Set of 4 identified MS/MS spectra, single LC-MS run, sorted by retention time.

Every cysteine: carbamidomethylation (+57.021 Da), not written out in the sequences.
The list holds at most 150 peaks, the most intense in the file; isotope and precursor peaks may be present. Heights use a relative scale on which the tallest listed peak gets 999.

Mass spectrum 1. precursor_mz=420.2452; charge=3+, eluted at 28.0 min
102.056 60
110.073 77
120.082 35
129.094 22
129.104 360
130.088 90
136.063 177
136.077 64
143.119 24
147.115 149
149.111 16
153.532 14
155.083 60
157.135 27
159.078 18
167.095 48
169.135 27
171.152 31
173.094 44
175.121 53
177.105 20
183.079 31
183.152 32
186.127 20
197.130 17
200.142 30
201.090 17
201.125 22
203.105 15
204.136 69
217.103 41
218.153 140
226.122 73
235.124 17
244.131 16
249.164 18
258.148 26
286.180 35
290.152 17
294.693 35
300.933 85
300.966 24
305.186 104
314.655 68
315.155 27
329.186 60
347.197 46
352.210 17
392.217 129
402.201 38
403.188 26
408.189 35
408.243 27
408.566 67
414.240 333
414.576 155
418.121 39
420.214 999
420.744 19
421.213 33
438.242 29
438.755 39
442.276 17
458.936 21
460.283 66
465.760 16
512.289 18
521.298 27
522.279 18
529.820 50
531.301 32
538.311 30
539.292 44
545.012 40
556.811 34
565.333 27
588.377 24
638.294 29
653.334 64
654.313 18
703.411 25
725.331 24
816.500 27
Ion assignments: y1 +K (147.115) | y2 +A (218.153) | y3 +E (347.197) | y4 +L (460.283) | y5 +K (588.377) | y5^2 (294.693) | y6 +D (703.411) | y6^2 (352.210) | y7 +L (816.500) | y9^2 +NK (529.820) | y10^2 +A (565.333) | b2 +EA (201.090) | b10^2 (556.811) | y1-H2O (129.104) | y1-NH3 (130.088) | y2-H2O (200.142) | y2-NH3 (201.125) | y3-H2O (329.186) | y4-H2O (442.276) | y5-NH3^2 (286.180) | y9-NH3^2 (521.298) | b2-H2O (183.079) | b5-H2O (538.311) | b5-NH3 (539.292) | b6-H2O (653.334) | b6-NH3 (654.313) | b9-H2O^2 (512.289) | a1 (102.056) | a2 (173.094) | precursor-H2O^3 (414.240) | precursor-H2O^3 isotope (414.576)
Top hit: EANKLDKLEAK
Certainty: very strong

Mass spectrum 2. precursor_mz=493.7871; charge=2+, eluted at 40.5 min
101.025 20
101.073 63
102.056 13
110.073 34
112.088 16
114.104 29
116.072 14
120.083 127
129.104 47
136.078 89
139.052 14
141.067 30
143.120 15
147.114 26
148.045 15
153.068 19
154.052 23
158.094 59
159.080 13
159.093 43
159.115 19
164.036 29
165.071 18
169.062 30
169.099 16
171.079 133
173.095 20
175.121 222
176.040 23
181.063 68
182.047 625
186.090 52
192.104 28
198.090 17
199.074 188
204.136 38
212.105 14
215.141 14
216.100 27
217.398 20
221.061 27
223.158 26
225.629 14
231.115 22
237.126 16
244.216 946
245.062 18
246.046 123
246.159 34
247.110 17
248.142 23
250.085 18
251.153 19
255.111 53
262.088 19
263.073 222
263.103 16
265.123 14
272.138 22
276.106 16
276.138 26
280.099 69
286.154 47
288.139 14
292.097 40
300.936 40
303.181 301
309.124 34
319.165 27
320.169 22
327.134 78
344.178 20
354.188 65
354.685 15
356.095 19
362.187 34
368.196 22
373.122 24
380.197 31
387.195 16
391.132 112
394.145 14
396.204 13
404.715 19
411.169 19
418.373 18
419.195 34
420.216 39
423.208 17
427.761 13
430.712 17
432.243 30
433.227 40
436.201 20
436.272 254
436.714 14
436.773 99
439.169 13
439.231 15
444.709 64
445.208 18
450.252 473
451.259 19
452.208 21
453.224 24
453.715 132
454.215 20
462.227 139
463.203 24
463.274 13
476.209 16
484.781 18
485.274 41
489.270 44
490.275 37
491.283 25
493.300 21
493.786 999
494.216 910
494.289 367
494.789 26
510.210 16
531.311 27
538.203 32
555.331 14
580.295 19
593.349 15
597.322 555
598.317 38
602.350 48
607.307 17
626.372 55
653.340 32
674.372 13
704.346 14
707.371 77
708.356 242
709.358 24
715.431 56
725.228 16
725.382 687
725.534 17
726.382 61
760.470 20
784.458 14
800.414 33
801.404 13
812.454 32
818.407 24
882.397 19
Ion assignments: y1 +R (175.121) | y3 +AW (432.243) | y4 +V (531.311) | y5 +A (602.350) | y6 +L (715.431) | y7^2 +R (436.272) | b2 +DR (272.138) | b5 +LAV (555.331) | b6 +A (626.372) | b7 +W (812.454) | y1-NH3 (158.094) | y2-NH3 (344.178) | y7-NH3^2 (427.761) | b2-NH3 (255.111) | b3-NH3 (368.196) | b4-NH3 (439.231) | a7 (784.458) | precursor-H2O^2 (484.781) | precursor-NH3^2 (485.274) | precursor^2 (493.786) | Imm-R-NH3 (112.088) | Imm-W (159.093) | y7^2 isotope (436.773) | precursor^2 isotope (494.289) | precursor^2 2nd isotope (494.789)
Top hit: DRLAVAWR
Certainty: strong
Further peaks fit a co-eluting peptide: DM(ox)QFFGAR/2 at m/z 494.23, with y2 (246.159) | b2 (263.073) | y3 (303.181) | b3 (391.132) | y4 (450.252) | b4 (538.203) | y5 (597.322) | y6 (725.382)

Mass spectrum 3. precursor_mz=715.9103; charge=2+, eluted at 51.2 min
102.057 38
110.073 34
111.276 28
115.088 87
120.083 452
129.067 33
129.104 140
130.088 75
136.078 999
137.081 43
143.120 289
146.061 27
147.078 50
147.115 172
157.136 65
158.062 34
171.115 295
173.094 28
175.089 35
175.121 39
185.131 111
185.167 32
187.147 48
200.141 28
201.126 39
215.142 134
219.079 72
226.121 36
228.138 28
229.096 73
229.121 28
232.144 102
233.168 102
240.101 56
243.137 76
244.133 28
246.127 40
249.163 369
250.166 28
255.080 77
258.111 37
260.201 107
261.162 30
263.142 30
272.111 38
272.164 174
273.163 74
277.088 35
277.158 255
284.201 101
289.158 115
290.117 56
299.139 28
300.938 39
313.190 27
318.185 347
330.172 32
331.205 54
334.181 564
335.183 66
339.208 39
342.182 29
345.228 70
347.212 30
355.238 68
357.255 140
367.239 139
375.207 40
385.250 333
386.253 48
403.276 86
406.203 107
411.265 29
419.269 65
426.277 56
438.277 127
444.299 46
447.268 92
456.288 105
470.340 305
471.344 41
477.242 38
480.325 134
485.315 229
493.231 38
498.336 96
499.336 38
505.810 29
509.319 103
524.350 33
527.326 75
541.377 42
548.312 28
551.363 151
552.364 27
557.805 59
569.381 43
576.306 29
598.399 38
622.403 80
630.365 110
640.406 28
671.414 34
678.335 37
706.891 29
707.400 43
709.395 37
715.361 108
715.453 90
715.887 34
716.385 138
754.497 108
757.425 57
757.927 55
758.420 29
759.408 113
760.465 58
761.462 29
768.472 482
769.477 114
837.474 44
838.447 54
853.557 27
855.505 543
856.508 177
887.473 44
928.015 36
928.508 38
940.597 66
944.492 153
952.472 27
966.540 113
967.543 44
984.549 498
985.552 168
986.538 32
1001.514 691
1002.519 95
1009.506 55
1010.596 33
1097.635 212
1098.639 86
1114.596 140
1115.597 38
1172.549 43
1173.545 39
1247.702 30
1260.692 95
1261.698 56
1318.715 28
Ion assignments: y1 +K (147.115) | y2 +L (260.201) | y4 +PL (470.340) | y6 +SN (671.414) | y7 +P (768.472) | y8 +S (855.505) | y9 +E (984.549) | y10 +L (1097.635) | y11 +Y (1260.692) | b2 +AV (171.115) | b3 +Y (334.181) | b4 +L (447.268) | b5 +E (576.306) | y1-H2O (129.104) | y1-NH3 (130.088) | y9-H2O (966.540) | a2 (143.120) | a4 (419.269) | a5 (548.312) | precursor-NH3^2 (707.400) | int. PSN (299.139) | int. LES (330.172) | int. YLE (406.203) | int. NPLL (438.277) | Imm-E (102.057) | Imm-Y (136.078) | Imm-Y isotope (137.081) | b3 isotope (335.183) | y4 isotope (471.344) | y7 isotope (769.477) | y8 isotope (856.508) | y9-H2O isotope (967.543) | y9 isotope (985.552) | y10 isotope (1098.639) | y11 isotope (1261.698)
Top hit: AVYLESPSNPLLK
Certainty: very strong
Further peaks fit a co-eluting peptide: LGFIGGQEGEVIGR/2 at m/z 716.39, with y1 (175.121) | y2 (232.144) | b3 (318.185) | y3 (345.228) | y4 (444.299) | y6 (630.365) | y7 (759.408) | y8 (887.473) | y9 (944.492) | y10 (1001.514) | y11 (1114.596)

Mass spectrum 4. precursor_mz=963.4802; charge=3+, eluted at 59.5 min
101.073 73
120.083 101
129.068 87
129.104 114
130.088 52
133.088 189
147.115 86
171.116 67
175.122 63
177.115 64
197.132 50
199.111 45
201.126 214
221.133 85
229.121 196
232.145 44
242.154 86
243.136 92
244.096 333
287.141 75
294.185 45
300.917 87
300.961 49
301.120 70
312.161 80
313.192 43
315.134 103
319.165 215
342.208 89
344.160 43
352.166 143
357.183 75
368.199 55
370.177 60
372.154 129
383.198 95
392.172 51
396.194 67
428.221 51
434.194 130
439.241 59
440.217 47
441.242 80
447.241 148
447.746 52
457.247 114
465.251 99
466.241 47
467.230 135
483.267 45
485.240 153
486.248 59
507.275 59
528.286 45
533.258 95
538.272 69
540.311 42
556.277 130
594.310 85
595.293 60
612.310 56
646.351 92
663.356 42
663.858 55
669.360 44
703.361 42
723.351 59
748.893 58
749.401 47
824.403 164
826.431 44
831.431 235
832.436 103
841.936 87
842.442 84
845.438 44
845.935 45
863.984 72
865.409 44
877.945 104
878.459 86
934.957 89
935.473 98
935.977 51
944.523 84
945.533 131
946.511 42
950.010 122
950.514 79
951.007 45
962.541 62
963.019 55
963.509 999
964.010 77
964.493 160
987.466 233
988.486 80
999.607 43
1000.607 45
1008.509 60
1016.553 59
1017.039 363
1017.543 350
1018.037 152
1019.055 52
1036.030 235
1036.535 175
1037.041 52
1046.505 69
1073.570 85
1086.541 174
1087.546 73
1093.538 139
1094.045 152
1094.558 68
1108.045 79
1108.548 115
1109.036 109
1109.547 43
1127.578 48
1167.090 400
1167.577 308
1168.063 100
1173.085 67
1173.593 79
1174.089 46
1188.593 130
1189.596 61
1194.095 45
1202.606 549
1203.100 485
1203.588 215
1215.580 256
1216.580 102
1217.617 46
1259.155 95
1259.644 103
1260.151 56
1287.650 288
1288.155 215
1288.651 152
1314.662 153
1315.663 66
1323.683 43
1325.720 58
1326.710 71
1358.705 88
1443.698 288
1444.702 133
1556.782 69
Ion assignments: y1 +K (147.115) | y3 +GD (319.165) | y4 +D (434.194) | y5 +V (533.258) | y6 +I (646.351) | y8 +GQ (831.431) | y9 +L (944.523) | y10 +E (1073.570) | y11 +D (1188.593) | y12 +V (1287.650) | y13 +A (1358.705) | y16^2 +RVI (863.984) | y18^2 +GD (950.010) | y20^2 +GD (1036.030) | y21^2 +D (1093.538) | y22^2 +F (1167.090) | y23^2 +A (1202.606) | y24^2 +L (1259.155) | b2 +GA (129.068) | b3 +D (244.096) | b4 +A (315.134) | b5 +G (372.154) | b6 +L (485.240) | b7 +A (556.277) | b8 +F (703.361) | y1-H2O (129.104) | y1-NH3 (130.088) | y10-H2O^2 (528.286) | y23-NH3^2 (1194.095) | y26-NH3^2 (1314.662) | b6-H2O (467.230) | b7-H2O (538.272) | b18-H2O^2 (841.936) | a2 (101.073) | a4 (287.141) | a5 (344.160) | a6 (457.247) | int. AGL (242.154) | int. AGLA (313.192) | int. DAGL (357.183) | int. ELGQ (428.221) | Imm-F (120.083) | b6 isotope (486.248) | y8 isotope (832.436) | b18-H2O^2 isotope (842.442) | y18^2 isotope (950.514) | y18^2 2nd isotope (951.007) | y20^2 isotope (1036.535) | y20^2 2nd isotope (1037.041) | y21^2 isotope (1094.045) | y11 isotope (1189.596) | y23^2 isotope (1203.100) | y12 isotope (1288.651)
Top hit: GADAGLAFDGDGDRVIAVDELGQIVDGDK
Certainty: very strong

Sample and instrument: Conditions of this sample: material: bacterial cells; medium: meat simulation medium; time: exponential growth phase. Proteolysis: trypsin. MS instrument: Q Exactive HF-X | fragmentation: HCD.